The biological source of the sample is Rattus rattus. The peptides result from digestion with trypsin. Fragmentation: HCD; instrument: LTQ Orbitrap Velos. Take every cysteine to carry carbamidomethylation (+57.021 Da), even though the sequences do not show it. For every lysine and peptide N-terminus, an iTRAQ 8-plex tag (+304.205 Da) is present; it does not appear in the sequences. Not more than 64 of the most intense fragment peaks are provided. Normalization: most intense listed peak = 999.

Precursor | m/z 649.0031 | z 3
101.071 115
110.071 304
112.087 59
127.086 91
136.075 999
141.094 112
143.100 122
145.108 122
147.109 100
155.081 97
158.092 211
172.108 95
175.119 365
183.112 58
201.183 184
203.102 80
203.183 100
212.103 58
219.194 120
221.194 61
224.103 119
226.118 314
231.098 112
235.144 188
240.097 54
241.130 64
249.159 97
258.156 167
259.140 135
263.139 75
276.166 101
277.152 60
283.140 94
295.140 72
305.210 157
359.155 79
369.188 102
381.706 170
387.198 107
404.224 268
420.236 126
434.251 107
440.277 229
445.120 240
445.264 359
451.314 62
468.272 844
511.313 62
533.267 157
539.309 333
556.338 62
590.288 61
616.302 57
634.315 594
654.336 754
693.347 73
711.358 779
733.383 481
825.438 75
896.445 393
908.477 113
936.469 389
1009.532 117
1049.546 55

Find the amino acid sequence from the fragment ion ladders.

The uncharged mass of the precursor at m/z 649.0031 (3+) is 1943.987 Da.

Beginning at water plus a proton (19.018), read the y ions from the C-terminus:
y1 175.119: +156.101 = R
y2 276.166: +101.047 = T
y3 404.224: +128.058 = Q
y4 533.267: +129.043 = E
y5 634.315: +101.048 = T
y6 733.383: +99.068 = V
y7 896.445: +163.062 = Y
y8 1009.532: +113.087 = L/I
Subtracting the last y ion from MH+: 935.46 = residues left unassigned

b series, reading in from the N-terminus, initial value a proton (1.007):
b1 468.272: +467.265 = Y with the terminal +304.21
b2 539.309: +71.037 = A
b3 654.336: +115.027 = D
b4 711.358: +57.022 = G
b6 936.469: +225.111 = possibly P + Q (order not shown)
b7 1049.546: +113.077 = L/I

What the steps support is YADG<gap 225.111>LYVTEQTR; they leave the rest open. I and L are not distinguished.

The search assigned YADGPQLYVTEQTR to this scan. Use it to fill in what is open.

The gap of 225.111 is PQ, calculated 225.111.
Peptide mass: 1943.990 Da (calculated).

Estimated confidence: 99%
Explained peaks: 101.071 imm Q, 112.087 imm R-NH3, 127.086 int. GP-CO, 136.075 imm Y, 155.081 int. GP, 158.092 y1-NH3, 175.119 y1, 203.102 int. TE-CO, 226.118 int. PQ, 231.098 int. TE, 235.144 int. YV-CO, 249.159 int. LY-CO, 258.156 y2-H2O, 259.140 y2-NH3, 263.139 int. YV, 276.166 y2, 277.152 int. LY, 283.140 int. GPQ, 305.210 cleaved tag, 359.155 int. TEQ, 387.198 y3-NH3, 404.224 y3, 440.277 a1, 468.272 b1, 511.313 a2, 533.267 y4, 539.309 b2, 616.302 y5-H2O, 634.315 y5, 654.336 b3, 693.347 b4-H2O, 711.358 b4, 733.383 y6, 896.445 y7, 908.477 a6, 936.469 b6, 1009.532 y8, 1049.546 b7